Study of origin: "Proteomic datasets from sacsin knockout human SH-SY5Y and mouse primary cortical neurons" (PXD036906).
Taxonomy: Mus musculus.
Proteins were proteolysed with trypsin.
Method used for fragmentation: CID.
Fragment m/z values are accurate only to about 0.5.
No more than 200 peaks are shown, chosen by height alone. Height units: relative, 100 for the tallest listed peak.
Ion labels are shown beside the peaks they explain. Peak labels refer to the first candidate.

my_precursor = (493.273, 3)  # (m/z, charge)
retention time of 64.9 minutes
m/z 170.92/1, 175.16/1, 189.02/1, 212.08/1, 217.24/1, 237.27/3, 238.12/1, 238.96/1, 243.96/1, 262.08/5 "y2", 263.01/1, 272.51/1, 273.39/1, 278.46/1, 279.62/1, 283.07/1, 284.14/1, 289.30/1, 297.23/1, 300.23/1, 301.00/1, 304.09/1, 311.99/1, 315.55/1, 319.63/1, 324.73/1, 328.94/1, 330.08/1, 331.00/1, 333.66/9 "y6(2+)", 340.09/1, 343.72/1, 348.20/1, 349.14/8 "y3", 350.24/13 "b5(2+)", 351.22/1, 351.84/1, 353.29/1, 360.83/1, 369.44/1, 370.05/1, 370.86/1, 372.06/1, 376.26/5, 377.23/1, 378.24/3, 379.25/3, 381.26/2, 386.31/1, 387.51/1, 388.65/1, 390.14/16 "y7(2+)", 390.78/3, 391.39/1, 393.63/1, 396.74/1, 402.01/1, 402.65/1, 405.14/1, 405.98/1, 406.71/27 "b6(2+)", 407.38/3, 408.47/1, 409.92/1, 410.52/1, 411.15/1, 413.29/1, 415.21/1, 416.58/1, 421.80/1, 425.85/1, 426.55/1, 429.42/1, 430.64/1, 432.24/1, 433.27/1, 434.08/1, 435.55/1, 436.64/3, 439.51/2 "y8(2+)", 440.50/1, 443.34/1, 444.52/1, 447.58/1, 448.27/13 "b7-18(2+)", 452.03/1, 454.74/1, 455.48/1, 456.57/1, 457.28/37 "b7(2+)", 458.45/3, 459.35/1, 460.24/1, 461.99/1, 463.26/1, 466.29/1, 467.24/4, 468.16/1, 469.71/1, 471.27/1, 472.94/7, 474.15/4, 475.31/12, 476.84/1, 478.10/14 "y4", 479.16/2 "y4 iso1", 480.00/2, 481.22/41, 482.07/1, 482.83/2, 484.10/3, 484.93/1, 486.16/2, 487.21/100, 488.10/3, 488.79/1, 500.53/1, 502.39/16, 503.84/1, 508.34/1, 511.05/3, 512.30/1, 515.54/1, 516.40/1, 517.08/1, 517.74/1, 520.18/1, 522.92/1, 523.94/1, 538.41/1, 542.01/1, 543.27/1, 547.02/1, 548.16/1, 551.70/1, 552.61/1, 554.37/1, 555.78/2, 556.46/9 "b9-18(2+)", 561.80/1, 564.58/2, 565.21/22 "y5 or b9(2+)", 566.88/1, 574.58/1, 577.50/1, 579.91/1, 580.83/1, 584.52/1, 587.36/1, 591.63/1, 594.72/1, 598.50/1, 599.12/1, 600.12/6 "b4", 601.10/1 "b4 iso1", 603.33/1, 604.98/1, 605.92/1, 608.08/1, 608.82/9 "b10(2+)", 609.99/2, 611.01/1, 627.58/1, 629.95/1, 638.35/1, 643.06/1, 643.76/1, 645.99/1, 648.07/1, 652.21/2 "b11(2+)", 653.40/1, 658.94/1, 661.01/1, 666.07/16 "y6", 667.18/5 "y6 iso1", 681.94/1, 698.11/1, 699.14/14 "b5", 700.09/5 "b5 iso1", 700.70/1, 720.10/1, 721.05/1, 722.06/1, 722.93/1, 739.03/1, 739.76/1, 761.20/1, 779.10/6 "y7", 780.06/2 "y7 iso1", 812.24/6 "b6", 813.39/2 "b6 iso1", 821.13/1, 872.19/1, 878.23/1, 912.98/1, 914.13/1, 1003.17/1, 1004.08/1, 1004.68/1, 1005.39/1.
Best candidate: (tmt)-AGELVLTSESSR
Reliability: confident
Alternatives: none in contention
Mods: a TMT 6/10/11-plex tag on the N-terminus | Formula: C59[13C]4H109N16[15N]O23 | Matched intensity: 45% | Bonds covered: 8 of 11 | Source protein: Large ribosomal subunit protein mL62 (Mrpl58, Q8R035) | Protein's organism: Mus musculus | Measured neutral mass: 1476.797 Da | Stretches of unproven order: A1-L4